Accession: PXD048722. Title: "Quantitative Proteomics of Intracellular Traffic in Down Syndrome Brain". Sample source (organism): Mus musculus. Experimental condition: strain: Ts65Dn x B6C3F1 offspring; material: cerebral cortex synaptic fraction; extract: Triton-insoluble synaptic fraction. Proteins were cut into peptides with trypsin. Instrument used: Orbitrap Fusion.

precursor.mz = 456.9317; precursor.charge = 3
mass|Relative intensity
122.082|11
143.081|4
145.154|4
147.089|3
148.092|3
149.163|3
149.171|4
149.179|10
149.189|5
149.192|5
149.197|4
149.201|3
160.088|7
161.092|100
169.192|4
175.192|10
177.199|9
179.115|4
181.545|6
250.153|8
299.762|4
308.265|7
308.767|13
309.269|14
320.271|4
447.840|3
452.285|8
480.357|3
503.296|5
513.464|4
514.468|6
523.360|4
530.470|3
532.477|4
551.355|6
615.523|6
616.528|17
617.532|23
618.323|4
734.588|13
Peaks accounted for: y5 (503.296), y6 +D (618.323), b1 +(tmtpro)-F (452.285), b2 +V (551.355), a2 (523.360)
Leading candidate: (tmtpro)-FVVTDGGITR
Certainty: strong, 90%
Modifications: a TMTpro tag on the N-terminus
Chemical formula: C55[13C]7H102N14[15N]2O18
Calculated monoisotopic mass: 1367.7734 Da
Share of listed intensity explained: 7%
Backbone bonds with an ion: 4 of 9
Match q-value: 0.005
Protein: Voltage-dependent calcium channel subunit alpha-2/delta-1 (Cacna2d1, O08532)
Location: 733-742
Measured neutral mass: 1367.773 Da
Residues the ladder does not order: V3-T4, G6-R10